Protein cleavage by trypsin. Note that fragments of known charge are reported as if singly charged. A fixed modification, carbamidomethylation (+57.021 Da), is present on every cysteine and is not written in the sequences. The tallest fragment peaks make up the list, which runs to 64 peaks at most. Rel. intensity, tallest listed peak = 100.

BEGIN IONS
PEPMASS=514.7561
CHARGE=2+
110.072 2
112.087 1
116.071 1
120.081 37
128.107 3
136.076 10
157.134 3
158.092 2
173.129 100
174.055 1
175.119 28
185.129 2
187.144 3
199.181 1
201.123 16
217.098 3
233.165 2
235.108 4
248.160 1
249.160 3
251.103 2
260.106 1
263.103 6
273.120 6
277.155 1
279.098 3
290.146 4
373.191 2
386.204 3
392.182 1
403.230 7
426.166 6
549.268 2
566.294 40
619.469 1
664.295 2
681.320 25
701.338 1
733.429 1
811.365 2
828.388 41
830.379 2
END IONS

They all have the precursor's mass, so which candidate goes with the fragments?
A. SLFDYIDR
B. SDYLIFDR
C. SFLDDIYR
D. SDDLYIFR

Best fit: A
Matches (b and y ions) = 7 for A, 2 for B, 4 for C and 1 for D.

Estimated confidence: high
Annotated peaks: immonium R-NH3 112.087, immonium F 120.081, immonium Y 136.076, y1-NH3 158.092, a2 173.129, y1 175.119, b2 201.123, int FD-CO 235.108, int YI-CO 249.160, int DY-CO 251.103, int FD 263.103, y2-NH3 273.120, int YI 277.155, int DY 279.098, y2 290.146, y3-NH3 386.204, int DYI 392.182, y3 403.230, int FDY 426.166, y4-NH3 549.268, y4 566.294, y5-NH3 664.295, y5 681.320, y6-NH3 811.365, y6 828.388